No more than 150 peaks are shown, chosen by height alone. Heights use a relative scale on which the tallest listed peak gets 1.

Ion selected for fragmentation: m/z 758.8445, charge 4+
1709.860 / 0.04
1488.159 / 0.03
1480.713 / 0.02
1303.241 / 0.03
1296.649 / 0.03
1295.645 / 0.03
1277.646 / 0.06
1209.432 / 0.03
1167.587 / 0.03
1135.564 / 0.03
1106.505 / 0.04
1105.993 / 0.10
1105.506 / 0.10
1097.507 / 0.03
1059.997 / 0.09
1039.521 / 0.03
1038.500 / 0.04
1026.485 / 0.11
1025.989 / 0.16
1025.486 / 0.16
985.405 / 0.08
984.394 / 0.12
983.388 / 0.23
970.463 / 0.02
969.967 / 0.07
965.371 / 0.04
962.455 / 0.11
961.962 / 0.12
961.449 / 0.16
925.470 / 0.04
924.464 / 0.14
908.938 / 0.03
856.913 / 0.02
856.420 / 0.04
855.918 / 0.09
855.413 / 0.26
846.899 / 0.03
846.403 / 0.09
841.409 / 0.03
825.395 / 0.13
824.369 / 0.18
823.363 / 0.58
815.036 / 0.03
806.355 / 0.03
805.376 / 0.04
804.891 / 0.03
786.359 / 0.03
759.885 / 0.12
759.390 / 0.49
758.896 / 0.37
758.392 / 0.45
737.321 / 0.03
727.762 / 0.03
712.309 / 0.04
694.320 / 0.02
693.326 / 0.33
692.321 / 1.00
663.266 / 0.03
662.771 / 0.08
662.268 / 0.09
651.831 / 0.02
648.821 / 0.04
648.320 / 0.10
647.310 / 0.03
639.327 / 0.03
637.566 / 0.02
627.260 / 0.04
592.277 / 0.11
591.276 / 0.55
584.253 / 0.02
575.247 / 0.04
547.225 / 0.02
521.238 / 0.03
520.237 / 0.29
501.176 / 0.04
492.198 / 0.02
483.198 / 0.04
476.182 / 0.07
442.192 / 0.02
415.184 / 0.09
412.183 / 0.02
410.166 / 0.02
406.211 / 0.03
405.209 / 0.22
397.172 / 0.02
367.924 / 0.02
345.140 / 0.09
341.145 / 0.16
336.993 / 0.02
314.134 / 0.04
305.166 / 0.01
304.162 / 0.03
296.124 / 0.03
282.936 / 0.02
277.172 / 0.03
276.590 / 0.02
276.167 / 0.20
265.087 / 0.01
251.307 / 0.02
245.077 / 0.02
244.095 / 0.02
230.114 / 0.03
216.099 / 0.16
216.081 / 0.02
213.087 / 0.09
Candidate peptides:
* SQEMVHLVNKEPSETPDQC[Carbamidomethyl]MTADETR (confidence 99%)
Modifications: carbamidomethylation on C19
Elemental formula: C122H198N36O48S3
Explained intensity: 72%
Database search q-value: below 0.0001
Marked peaks:
internal-PD	213.09
b2	216.10
internal-DQ	244.10
internal-DE	245.08
y2	276.17
y2 13C	277.17
internal-EPS-H2O	296.12
internal-EPS	314.13
internal-PDQ	341.15
b3	345.14
y3	405.21
y3 13C	406.21
y7++	412.18
internal-PSET	415.18
internal-TPDQ	442.19
b4	476.18
y8-H2O++	483.20
y8++	492.20
internal-PDQC[Carbamidomethyl]	501.18
y4	520.24
y4 13C	521.24
y9-H2O++	547.23
b5	575.25
y5	591.28
y5 13C	592.28
internal-PSETPD	627.26
b11-H2O++	639.33
b11++	648.32
b11++ 13C	648.82
y11++	662.27
y11++ 13C	662.77
y11++ 13C2	663.27
y6	692.32
y6 13C	693.33
b6	712.31
b19+++	737.32
b14++	804.89
y7	823.36
y7 13C	824.37
b7	825.40
b15-H2O++	846.40
b15-H2O++ 13C	846.90
b15++	855.41
b15++ 13C	855.92
b15++ 13C2	856.42
b8	924.46
b8 13C	925.47
b17++	961.45
y8-H2O	965.37
y8	983.39
y8 13C	984.39
y8 13C2	985.41
b18++	1025.49
b18++ 13C	1025.99
b18++ 13C2	1026.49
b9	1038.50
b19++	1105.51
y10-NH3	1209.43
b11-H2O	1277.65
b11	1295.65
b11 13C	1296.65

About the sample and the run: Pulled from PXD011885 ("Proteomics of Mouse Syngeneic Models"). Sample: Mus musculus. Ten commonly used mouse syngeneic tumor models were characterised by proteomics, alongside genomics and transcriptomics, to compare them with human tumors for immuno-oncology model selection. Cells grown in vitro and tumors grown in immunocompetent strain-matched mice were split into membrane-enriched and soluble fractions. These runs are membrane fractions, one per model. Sample conditions: strain: RENCA; tumor type: renal cancer; extract: membrane-enriched fraction. Protein cleavage by trypsin. Recorded with HCD fragmentation (instrument: Q Exactive).